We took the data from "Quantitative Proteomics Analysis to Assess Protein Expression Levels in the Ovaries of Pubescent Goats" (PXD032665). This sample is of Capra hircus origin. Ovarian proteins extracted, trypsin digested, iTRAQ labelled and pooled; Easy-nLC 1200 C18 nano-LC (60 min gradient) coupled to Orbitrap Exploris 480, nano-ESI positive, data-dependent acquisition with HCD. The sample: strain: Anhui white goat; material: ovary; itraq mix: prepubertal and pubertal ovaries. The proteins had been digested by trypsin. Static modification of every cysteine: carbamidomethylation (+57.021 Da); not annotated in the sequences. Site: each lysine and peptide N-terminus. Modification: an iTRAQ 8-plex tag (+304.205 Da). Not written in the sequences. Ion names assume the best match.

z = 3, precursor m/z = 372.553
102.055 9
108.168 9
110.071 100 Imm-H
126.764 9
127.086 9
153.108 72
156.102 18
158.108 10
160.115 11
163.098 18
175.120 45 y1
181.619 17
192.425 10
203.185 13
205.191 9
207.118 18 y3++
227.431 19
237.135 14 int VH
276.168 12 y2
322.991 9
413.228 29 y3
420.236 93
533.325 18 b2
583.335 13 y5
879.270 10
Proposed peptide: DLAVHTR
Confidence: 98%
Modifications: only the fixed ones | Share of listed intensity explained: 42% | Bond coverage: 4 of 6 | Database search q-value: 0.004 | Order taken from the database: D1-L2, A3-V4